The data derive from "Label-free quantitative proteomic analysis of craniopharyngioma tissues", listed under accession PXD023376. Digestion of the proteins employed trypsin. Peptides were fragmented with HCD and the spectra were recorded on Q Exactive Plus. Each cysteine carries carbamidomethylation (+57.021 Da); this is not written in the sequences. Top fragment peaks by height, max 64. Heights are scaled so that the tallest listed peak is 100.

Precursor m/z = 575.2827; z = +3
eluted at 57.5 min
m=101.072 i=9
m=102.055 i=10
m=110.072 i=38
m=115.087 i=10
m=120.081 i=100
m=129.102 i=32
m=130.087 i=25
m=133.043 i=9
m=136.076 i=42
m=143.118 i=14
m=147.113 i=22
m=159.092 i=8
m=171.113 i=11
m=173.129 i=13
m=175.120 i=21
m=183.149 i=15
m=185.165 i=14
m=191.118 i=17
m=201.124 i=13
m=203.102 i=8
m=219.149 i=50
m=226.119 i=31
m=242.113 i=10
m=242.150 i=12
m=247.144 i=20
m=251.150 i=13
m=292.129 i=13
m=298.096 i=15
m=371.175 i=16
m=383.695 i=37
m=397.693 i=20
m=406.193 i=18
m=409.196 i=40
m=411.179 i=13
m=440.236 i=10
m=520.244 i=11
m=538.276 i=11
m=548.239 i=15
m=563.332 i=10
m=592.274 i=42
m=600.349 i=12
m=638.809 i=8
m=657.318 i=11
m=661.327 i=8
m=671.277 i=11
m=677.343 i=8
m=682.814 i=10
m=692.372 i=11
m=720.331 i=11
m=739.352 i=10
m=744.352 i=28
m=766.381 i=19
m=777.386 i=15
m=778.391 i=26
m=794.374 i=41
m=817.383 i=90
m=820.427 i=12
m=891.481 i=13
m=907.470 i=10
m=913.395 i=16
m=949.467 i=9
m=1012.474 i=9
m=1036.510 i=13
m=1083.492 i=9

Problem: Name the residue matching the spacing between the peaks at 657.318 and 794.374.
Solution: The gap equals 137.056 and corresponds to histidine (H), which has a residue mass of 137.059.

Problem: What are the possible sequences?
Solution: FVIHCHIPQWGSDK [0.99]

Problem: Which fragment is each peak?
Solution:
101.072 imm(Q)
110.072 imm(H)
120.081 imm(F)
129.102 y1-H2O
130.087 y1-NH3
133.043 imm(C(cam))
147.113 y1
159.092 imm(W)
219.149 a2
226.119 int(PQ)
247.144 b2
251.150 int(IH)
298.096 int(HC)
397.693 b6 2+
406.193 y4
409.196 y7 2+
411.179 int(IHC)
548.239 int(IHCH)
592.274 y5
657.318 b5
671.277 int(PQWGSD)
682.814 y11 2+
720.331 y6
739.352 y12 2+
766.381 a6
794.374 b6
817.383 y7